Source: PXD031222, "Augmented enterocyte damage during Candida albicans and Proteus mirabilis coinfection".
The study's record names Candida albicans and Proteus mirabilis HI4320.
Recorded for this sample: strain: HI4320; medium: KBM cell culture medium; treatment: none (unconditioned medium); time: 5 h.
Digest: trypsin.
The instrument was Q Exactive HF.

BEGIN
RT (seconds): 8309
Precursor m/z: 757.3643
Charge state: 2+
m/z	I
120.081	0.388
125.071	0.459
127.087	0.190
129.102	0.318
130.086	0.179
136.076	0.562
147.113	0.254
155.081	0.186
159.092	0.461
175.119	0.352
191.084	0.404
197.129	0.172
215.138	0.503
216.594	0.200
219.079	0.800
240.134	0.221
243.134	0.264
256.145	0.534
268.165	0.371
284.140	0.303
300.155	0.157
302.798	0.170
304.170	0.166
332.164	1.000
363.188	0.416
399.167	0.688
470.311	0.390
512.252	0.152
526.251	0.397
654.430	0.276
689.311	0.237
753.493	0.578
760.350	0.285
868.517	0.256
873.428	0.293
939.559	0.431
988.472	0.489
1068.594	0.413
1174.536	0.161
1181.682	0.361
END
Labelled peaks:
147.113 y1 +K
363.188 y3 +SE
526.251 y4 +Y
689.311 y5 +Y
760.350 y6 +A
873.428 y7 +L
1174.536 y9 +WD
243.134 b2 +LE
988.472 b8
129.102 y1-H2O
130.086 y1-NH3
215.138 a2
300.155 internal DLA
399.167 internal PWD
512.252 internal PWDL
136.076 immonium Y
159.092 immonium W
Likeliest peptide: LEPWDLAYYSEK (almost certain)
Formula: C72H100N14O22 | Precursor mass error: +0.3 ppm | Backbone bonds with an ion: 8 of 11 | Source protein: oligopeptidase A (prlC, B4F015) | Position in protein: 329-340 | Observed mass: 1512.714 Da
Looks chimeric with: M(+15.99)ALLEADVALPVVR (2+, m/z 756.93): y1 175.119, b2 219.079, b3 332.164, y4 470.311, y6 654.430, y7 753.493, y9 939.559, y11 1181.682